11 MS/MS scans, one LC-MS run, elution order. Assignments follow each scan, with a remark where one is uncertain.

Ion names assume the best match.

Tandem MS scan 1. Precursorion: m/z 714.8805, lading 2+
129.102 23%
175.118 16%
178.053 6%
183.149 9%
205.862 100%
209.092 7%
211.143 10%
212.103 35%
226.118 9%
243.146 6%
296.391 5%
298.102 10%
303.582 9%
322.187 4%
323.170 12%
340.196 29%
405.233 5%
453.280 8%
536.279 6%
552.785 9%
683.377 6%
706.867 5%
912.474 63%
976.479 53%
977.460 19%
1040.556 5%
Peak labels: 175.118 [y1] | 536.279 [y4] | 976.479 [y8] | 552.785 [y9^2] | 211.143 [b2] | 453.280 [b4] | 912.474 [y8-CH4SO] | 183.149 [a2] | 340.196 [internal PNK]
Peptide: LPNKPVEDIM(+15.99)TR [very likely]

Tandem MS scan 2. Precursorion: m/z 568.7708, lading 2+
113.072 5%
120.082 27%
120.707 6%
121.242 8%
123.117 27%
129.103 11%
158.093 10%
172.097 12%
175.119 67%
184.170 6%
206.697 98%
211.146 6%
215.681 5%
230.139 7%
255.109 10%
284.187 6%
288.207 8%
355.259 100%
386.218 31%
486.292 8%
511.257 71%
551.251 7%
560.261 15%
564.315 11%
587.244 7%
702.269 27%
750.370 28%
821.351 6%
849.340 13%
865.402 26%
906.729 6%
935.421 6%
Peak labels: 175.119 [y1] | 288.207 [y2] | 564.315 [y4] | 865.402 [y7] | 511.257 [y8^2] | 702.269 [b6] | 849.340 [b7] | 158.093 [y1-NH3] | 255.109 [b2-NH3] | 560.261 [precursor-NH3^2] | 120.082 [imm. F]
Peptide: DRDGEEFLR [near certain]

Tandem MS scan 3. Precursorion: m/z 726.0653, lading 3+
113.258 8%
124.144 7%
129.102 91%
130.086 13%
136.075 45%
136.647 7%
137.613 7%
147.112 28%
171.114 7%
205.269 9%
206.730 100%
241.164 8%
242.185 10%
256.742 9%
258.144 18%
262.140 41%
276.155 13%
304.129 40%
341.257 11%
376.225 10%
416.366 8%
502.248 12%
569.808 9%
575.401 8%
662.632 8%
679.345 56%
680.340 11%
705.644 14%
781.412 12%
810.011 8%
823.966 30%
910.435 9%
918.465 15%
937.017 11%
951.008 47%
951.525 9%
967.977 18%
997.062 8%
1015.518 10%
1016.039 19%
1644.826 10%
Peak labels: 147.112 [y1] | 276.155 [y2] | 502.248 [y4] | 569.808 [y10^2] | 918.465 [y16^2] | 967.977 [y17^2] | 242.185 [b2] | 341.257 [b3] | 781.412 [b14^2] | 951.008 [b17^2] | 1015.518 [b18^2] | 129.102 [y1-H2O] | 130.086 [y1-NH3] | 258.144 [y2-H2O]
Peptide: LKVPGREEEVRPGNIPEEK [very likely]

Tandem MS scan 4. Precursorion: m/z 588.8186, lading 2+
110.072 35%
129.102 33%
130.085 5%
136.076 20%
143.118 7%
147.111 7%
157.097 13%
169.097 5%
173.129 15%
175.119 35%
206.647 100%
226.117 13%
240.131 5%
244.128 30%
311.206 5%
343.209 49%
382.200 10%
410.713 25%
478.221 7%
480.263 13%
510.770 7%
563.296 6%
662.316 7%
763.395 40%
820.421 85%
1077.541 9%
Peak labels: 175.119 [y1] | 343.209 [y3] | 480.263 [y4] | 763.395 [y6] | 382.200 [y6^2] | 820.421 [y7] | 410.713 [y7^2] | 510.770 [y9^2] | 1077.541 [y10] | 157.097 [b2] | 244.128 [b3] | 226.117 [b3-H2O] | 129.102 [a2] | 169.097 [internal PA] | 478.221 [internal GPWH] | 110.072 [imm. H]
Peptide: VGSIGPWHPAR [near certain]

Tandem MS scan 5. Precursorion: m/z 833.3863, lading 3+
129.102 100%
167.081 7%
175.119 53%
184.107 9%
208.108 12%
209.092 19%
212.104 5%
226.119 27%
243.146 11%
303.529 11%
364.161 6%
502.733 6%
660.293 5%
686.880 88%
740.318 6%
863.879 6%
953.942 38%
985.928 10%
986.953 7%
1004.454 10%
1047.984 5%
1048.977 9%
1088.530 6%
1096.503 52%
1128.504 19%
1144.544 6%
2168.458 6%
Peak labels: 175.119 [y1] | 985.928 [y15^2] | 1128.504 [y18^2] | 243.146 [b2] | 1004.454 [b9] | 502.733 [b9^2] | 953.942 [y15-CH4SO^2] | 226.119 [b2-NH3] | 1096.503 [b18-NH3^2]
Peptide: KNPSTPM(+15.99)MTVYLDEEHRYDR [long shot]; KNPSTPMM(+15.99)TVYLDEEHRYDR [long shot]

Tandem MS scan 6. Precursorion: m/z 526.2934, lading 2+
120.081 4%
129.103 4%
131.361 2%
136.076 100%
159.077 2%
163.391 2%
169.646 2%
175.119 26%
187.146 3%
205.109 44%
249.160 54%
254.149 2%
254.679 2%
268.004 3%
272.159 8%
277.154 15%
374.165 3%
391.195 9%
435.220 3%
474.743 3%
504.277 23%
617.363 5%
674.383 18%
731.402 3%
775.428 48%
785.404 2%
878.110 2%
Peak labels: 175.119 [y1] | 391.195 [y3] | 504.277 [y4] | 617.363 [y5] | 674.383 [y6] | 775.428 [y7] | 277.154 [b2] | 435.220 [b4] | 374.165 [y3-NH3] | 249.160 [a2] | 159.077 [internal TG] | 254.149 [internal LTG-H2O] | 272.159 [internal LTG] | 136.076 [imm. Y]
Peptide: YLTGIITDR [near certain]

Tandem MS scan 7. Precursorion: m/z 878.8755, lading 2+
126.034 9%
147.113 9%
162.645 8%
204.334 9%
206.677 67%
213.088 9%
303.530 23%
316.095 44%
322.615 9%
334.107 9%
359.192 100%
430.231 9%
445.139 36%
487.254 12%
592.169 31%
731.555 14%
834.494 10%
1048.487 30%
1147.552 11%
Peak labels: 147.113 [y1] | 359.192 [y3] | 430.231 [y4] | 487.254 [y5] | 1048.487 [y10] | 1147.552 [y11] | 334.107 [b3] | 316.095 [b3-H2O] | 445.139 [b4-H2O] | 592.169 [b5-H2O] | 213.088 [internal PD]
Peptide: EGM(+15.99)EM(+15.99)VGLDFEGAPDK [very likely]

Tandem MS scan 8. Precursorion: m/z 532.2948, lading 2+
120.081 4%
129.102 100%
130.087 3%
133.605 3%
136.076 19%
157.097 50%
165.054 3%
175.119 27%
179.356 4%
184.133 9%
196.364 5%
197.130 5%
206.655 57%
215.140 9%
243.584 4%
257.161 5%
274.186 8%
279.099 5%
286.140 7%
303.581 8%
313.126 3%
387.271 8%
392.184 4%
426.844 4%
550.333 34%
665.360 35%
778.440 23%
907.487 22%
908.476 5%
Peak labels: 175.119 [y1] | 274.186 [y2] | 387.271 [y3] | 550.333 [y4] | 665.360 [y5] | 778.440 [y6] | 907.487 [y7] | 157.097 [b2] | 286.140 [b3] | 257.161 [y2-NH3] | 129.102 [a2] | 279.099 [internal DY] | 392.184 [internal IDY] | 136.076 [imm. Y]
Peptide: GVEIDYIVR [near certain]

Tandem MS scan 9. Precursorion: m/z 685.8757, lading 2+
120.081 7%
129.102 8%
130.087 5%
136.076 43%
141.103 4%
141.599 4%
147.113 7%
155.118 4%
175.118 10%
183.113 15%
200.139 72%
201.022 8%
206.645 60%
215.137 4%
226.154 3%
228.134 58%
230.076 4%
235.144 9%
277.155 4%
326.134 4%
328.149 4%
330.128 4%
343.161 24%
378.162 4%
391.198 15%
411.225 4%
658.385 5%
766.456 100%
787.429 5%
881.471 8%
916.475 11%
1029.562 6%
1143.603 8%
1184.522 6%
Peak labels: 175.118 [y1] | 766.456 [y8] | 881.471 [y9] | 1143.603 [y11] | 228.134 [b2] | 391.198 [b3] | 200.139 [a2] | 277.155 [internal IY] | 378.162 [internal YVD] | 136.076 [imm. Y]
Peptide: NIYVDPGPGALVR [very likely]

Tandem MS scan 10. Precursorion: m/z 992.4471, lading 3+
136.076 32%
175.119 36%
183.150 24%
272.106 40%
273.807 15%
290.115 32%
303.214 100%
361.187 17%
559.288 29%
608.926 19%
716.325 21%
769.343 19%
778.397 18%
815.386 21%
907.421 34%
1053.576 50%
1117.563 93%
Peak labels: 175.119 [y1] | 303.214 [y2] | 361.187 [y6^2] | 778.397 [y7] | 907.421 [y8] | 1117.563 [y10] | 559.288 [y10^2] | 290.115 [b3] | 1053.576 [y10-CH4SO] | 272.106 [b3-H2O] | 136.076 [imm. Y]
Peptide: MSAVEVTVPDTYDDDGYPIEGGVM(+15.99)DKR [very likely]

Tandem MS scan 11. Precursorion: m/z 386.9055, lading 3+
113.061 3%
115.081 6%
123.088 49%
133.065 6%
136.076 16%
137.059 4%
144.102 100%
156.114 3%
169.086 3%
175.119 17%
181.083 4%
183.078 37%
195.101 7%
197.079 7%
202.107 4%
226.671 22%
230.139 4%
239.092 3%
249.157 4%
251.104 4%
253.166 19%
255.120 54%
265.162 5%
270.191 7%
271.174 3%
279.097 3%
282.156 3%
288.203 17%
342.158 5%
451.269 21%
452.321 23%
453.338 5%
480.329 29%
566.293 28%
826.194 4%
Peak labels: 175.119 [y1] | 288.203 [y2] | 451.269 [y3] | 566.293 [y4] | 270.191 [b2] | 480.329 [b4] | 271.174 [y2-NH3] | 253.166 [b2-NH3] | 136.076 [imm. Y]
Peptide: IRPLLDYIR [near certain]

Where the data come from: The sample is from Pyrococcus furiosus. Proteolytic enzyme: trypsin. The spectra were recorded on Q Exactive HF.